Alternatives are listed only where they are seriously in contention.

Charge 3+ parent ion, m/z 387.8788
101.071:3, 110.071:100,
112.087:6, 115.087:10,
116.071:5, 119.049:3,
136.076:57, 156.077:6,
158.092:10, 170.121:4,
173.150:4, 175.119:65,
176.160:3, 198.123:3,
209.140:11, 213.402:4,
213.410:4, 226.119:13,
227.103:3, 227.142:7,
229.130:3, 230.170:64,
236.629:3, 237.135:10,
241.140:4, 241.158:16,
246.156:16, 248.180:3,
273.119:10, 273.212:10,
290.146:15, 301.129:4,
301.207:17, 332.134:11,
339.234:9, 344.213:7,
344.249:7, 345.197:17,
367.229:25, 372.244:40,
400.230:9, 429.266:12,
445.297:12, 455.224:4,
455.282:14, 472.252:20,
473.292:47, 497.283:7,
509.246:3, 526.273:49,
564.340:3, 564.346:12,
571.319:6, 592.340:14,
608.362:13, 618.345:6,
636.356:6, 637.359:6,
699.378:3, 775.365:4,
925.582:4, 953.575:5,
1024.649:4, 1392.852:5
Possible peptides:
1) (+229.16)-AATYHVDR: very strong
Chemical formula: C48[13C]4H81N14[15N]O15; Precursor error: +0.4 ppm; Intensity explained: 66%; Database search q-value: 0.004; Precursor neutral mass: 1160.615 Da; Order taken from the database: H5-V6
Ions assigned:
101.071:3 = ?, 110.071:100 = imm(H),
112.087:6 = imm(R-NH3), 115.087:10 = ?,
116.071:5 = ?, 119.049:3 = ?,
136.076:57 = imm(Y), 156.077:6 = ?,
158.092:10 = y1-NH3, 170.121:4 = ?,
173.150:4 = ?, 175.119:65 = y1,
176.160:3 = ?, 198.123:3 = ?,
209.140:11 = internal HV-CO, 213.402:4 = ?,
213.410:4 = ?, 226.119:13 = ?,
227.103:3 = ?, 227.142:7 = ?,
229.130:3 = ?, 230.170:64 = cleaved tag,
236.629:3 = ?, 237.135:10 = internal HV,
241.140:4 = ?, 241.158:16 = ?,
246.156:16 = ?, 248.180:3 = ?,
273.119:10 = y2-NH3, 273.212:10 = a1,
290.146:15 = y2, 301.129:4 = internal YH,
301.207:17 = b1, 332.134:11 = ?,
339.234:9 = ?, 344.213:7 = ?,
344.249:7 = a2, 345.197:17 = ?,
367.229:25 = ?, 372.244:40 = b2,
400.230:9 = ?, 429.266:12 = ?,
445.297:12 = a3, 455.224:4 = ?,
455.282:14 = b3-H2O, 472.252:20 = ?,
473.292:47 = b3, 497.283:7 = ?,
509.246:3 = y4-NH3, 526.273:49 = y4,
564.340:3 = ?, 564.346:12 = ?,
571.319:6 = ?, 592.340:14 = ?,
608.362:13 = a4, 618.345:6 = b4-H2O,
636.356:6 = b4, 637.359:6 = ?,
699.378:3 = ?, 775.365:4 = ?,
925.582:4 = ?, 953.575:5 = ?,
1024.649:4 = ?, 1392.852:5 = ?

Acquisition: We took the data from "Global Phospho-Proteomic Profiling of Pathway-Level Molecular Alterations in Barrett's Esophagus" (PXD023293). Taxonomy: Homo sapiens. Conditions of this sample: material: esophageal biopsy; multiplexed: Barrett's esophagus, paired adjacent normal and non-Barrett's control biopsies. The proteins had been digested by trypsin. These spectra were measured on Q Exactive HF-X. The peak lists were processed by MaxQuant, which moves fragments of known charge to their 1+ m/z.